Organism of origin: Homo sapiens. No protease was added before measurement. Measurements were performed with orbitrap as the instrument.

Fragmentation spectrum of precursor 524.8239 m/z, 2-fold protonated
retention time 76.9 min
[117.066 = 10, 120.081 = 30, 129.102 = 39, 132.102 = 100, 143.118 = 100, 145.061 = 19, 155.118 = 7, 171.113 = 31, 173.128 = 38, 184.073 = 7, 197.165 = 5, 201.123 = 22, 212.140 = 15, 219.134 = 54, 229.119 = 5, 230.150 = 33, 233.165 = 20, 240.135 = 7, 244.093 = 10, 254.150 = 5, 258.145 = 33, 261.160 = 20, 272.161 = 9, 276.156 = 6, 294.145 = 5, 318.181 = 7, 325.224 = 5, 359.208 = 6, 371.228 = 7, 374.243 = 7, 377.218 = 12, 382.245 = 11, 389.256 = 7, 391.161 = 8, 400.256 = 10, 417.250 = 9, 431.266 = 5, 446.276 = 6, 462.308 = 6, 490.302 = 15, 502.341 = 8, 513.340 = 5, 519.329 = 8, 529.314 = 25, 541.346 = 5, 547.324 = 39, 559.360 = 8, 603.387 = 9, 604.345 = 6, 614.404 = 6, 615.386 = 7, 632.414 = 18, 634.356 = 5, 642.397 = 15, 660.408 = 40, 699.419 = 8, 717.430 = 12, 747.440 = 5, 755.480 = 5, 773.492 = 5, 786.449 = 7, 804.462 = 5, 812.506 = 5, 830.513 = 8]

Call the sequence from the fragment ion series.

The precursor ion at m/z 524.8239 carries charge 2+, so its neutral mass is 1047.633 Da.

In the y series, reading runs from the C-terminus and begins at water plus a proton (19.018):
y1 132.102: +113.084 = L/I
y2 219.134: +87.032 = S
y3 276.156: +57.022 = G
Last y ion to whole peptide (MH+): 772.48 = an unread stretch

b series, read from the N-terminus, starting from a proton (1.007):
b2 171.113: +170.106 = possibly A + V, or G + L/I (order not shown)
b3 272.161: +101.048 = T
b4 400.256: +128.095 = K
b5 547.324: +147.068 = F
b6 660.408: +113.084 = L/I
b7 773.492: +113.084 = L/I
b8 830.513: +57.021 = G
Delta (MH+ - H2O - last b): 200.12 = possibly L/I + S, or T + V (order not shown)

Together the steps give [170.106]TKFLLGSL, with each open stretch written as its mass. Leu and Ile weigh the same, so both are written L.

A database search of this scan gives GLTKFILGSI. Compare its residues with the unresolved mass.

- GL: calculated 170.106, observed 170.106
The peptide's calculated mass is 1047.633 Da.

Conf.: 99%
Annotation: int GS-CO 117.066, imm F 120.081, y1 132.102, a2 143.118, int GS 145.061, b2 171.113, y2-H2O 201.123, int TK-H2O 212.140, y2 219.134, int TK 230.150, int FI-CO 233.165, b3-H2O 254.150, y3-H2O 258.145, int FI 261.160, b3 272.161, y3 276.156, int TKF-H2O 359.208, y4-H2O 371.228, int FIL 374.243, int TKF 377.218, b4-H2O 382.245, int KFI 389.256, b4 400.256, int FILG 431.266, int LTKF 490.302, int KFIL 502.341, a5 519.329, b5-H2O 529.314, b5 547.324, a6 632.414, b6-H2O 642.397, b6 660.408, b7-H2O 755.480, b7 773.492, b8-H2O 812.506, b8 830.513